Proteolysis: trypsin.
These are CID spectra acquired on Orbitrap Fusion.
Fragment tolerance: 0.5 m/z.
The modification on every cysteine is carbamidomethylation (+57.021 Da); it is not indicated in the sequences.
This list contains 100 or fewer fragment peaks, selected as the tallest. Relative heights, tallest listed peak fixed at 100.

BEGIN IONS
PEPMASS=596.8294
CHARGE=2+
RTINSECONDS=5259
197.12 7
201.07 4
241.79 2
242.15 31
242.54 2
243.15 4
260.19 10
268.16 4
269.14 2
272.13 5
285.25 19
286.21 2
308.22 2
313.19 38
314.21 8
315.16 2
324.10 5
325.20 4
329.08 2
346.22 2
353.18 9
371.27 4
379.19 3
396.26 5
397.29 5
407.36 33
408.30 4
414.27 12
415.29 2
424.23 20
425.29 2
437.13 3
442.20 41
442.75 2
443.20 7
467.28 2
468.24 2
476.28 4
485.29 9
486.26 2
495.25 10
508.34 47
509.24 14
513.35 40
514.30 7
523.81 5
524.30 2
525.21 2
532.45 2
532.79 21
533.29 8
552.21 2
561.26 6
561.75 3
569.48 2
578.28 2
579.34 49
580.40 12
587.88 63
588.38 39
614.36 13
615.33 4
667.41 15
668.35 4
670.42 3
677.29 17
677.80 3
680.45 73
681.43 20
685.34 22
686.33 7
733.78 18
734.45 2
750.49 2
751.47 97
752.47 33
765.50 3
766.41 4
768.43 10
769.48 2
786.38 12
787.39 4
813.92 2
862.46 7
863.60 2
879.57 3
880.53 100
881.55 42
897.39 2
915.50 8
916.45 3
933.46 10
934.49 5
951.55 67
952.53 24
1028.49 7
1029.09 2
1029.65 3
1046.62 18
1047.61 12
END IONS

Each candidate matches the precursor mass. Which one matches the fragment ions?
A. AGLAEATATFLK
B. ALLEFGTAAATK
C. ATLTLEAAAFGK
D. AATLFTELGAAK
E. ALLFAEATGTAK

Candidate A. Tally of matched b and y ions: 20 for A, 3 for B, 3 for C, 5 for D and 3 for E.

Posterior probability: 99%
Marked peaks: 260.19 is y2; 407.36 is y3; 508.34 is y4; 579.34 is y5; 680.45 is y6; 751.47 is y7; 880.53 is y8; 951.55 is y9; 476.28 is y9^2; 532.79 is y10^2; 242.15 is b3; 313.19 is b4; 442.20 is b5; 513.35 is b6; 614.36 is b7; 685.34 is b8; 786.38 is b9; 933.46 is b10; 1046.62 is b11; 862.46 is y8-H2O; 424.23 is b5-H2O; 495.25 is b6-H2O; 667.41 is b8-H2O; 768.43 is b9-H2O; 915.50 is b10-H2O; 1028.49 is b11-H2O; 285.25 is a4; 414.27 is a5; 485.29 is a6; 587.88 is p-H2O^2; 408.30 is y3 isotope; 425.29 is b5-H2O isotope; 509.24 is y4 isotope; 514.30 is b6 isotope; 580.40 is y5 isotope; 615.33 is b7 isotope; 668.35 is b8-H2O isotope; 681.43 is y6 isotope; 686.33 is b8 isotope; 752.47 is y7 isotope; 769.48 is b9-H2O isotope; 787.39 is b9 isotope; 863.60 is y8-H2O isotope; 881.55 is y8 isotope; 916.45 is b10-H2O isotope; 952.53 is y9 isotope